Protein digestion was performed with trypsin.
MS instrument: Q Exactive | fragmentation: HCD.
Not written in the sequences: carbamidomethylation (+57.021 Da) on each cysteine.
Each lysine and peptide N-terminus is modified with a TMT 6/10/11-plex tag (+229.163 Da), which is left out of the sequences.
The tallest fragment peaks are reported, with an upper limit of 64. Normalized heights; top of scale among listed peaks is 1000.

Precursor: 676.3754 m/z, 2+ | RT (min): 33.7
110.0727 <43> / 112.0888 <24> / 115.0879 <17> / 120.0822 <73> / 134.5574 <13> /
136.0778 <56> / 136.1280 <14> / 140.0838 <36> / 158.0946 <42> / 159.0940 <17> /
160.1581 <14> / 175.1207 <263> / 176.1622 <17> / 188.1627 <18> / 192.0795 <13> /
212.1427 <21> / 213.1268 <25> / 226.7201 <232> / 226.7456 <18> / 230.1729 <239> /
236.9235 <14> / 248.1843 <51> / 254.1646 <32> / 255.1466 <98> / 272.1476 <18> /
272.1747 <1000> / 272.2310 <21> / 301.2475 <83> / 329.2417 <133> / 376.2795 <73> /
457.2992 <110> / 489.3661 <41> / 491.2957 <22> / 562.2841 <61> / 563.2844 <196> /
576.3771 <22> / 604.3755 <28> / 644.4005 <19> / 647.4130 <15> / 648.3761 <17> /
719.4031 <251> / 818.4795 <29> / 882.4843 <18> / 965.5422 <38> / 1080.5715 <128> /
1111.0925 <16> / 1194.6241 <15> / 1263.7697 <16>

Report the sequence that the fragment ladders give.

The precursor sits at m/z 676.3754 with charge 2+, so the neutral mass is 1350.736 Da.

b ions: N-terminus first, starting mass one proton (1.007):
b1 329.2417: +328.2344 = V with the terminal +229.16
b2 457.2992: +128.0575 = Q
b3 604.3755: +147.0763 = F
b4 719.4031: +115.0276 = D
b5 818.4795: +99.0764 = V
b6 965.5422: +147.0627 = F
b7 1080.5715: +115.0293 = D
Step from the last b ion to MH+ less water: 253.16 = a gap (could be P + R, in either order)

So far the sequence reads VQFDVFD<gap 253.16>, with masses in place of the unread parts.

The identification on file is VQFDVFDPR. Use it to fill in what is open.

253.16 Da is PR, whose residues add up to 253.154.
The peptide's calculated mass is 1350.713 Da.

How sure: 99%
Peaks accounted for:
imm(R-NH3)	112.0888
imm(F)	120.0822
y1-NH3	158.0946
y1	175.1207
whole tag	230.1729
y2-H2O	254.1646
y2-NH3	255.1466
y2	272.1747
a1	301.2475
b1	329.2417
b2	457.2992
a3	576.3771
b3	604.3755
b4	719.4031
b5	818.4795
b6	965.5422
b7	1080.5715